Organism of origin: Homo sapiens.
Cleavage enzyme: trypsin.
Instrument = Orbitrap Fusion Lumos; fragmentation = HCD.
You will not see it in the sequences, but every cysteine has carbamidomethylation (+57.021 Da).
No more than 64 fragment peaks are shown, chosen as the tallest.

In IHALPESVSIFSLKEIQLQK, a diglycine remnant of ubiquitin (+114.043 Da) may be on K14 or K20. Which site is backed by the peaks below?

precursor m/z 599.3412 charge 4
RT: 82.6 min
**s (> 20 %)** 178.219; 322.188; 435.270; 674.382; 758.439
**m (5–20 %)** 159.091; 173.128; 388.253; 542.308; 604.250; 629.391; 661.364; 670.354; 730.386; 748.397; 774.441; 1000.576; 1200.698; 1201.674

The modification is placed on K14, which gives IHALPESVSIFSLK(+114.04)EIQLQK. It is K14, and not K20, that fits y3 at 388.253, y5 at 629.391 and y6 at 758.439.

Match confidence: confident
Fragment ions: 322.188 = b3 | 388.253 = y3 | 435.270 = b4 | 629.391 = y5 | 661.364 = b6 | 674.382 = y10 2+ | 730.386 = b7-H2O | 748.397 = b7 | 758.439 = y6 | 774.441 = y12 2+ | 1000.576 = y7 | 1200.698 = y9